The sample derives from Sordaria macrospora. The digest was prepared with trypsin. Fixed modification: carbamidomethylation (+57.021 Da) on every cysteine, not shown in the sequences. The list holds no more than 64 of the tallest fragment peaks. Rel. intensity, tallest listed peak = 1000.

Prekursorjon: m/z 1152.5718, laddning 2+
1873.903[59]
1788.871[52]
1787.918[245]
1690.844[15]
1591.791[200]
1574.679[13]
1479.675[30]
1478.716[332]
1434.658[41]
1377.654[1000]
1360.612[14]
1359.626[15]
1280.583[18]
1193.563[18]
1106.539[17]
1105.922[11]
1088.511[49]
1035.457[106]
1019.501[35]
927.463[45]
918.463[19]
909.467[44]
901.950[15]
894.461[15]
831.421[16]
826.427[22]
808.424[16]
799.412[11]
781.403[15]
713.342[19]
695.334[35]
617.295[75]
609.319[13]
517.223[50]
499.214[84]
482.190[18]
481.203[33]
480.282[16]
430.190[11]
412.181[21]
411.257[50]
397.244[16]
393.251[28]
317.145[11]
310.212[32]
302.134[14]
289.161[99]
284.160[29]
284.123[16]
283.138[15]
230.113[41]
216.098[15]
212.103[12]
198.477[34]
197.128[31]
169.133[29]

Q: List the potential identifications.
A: EATQSPVLTPSSSTSTLVNDNR [0.99]

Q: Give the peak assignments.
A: 169.133 is internal-PV-CO | 197.128 is internal-PV | 212.103 is internal-TQ-H2O | 216.098 is internal-QS | 230.113 is internal-TQ | 284.123 is b3-H2O | 284.160 is internal-SPV | 289.161 is y2 | 302.134 is b3 | 310.212 is internal-PVL | 317.145 is internal-TQS | 397.244 is internal-SPVL | 411.257 is internal-PVLT | 412.181 is b4-H2O | 430.190 is b4 | 499.214 is b5-H2O | 517.223 is b5 | 617.295 is y5 | 695.334 is b7-H2O | 713.342 is b7 | 808.424 is b8-H2O | 826.427 is b8 | 831.421 is y7 | 894.461 is y17++ | 909.467 is b9-H2O | 918.463 is y8 | 927.463 is b9 | 1019.501 is y9 | 1106.539 is y10 | 1193.563 is y11 | 1280.583 is y12 | 1359.626 is y13-H2O | 1360.612 is y13-NH3 | 1377.654 is y13 | 1478.716 is y14 | 1591.791 is y15 | 1690.844 is y16 | 1787.918 is y17

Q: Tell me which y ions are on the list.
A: y2, y5, y7, y8, y9, y10, y11, y12, y13, y14, y15, y16 and y17.

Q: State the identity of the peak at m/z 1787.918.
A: m/z 1787.918 is labelled y17, which refers to the last 17 residues (PVLTPSSSTSTLVNDNR), charge 1+.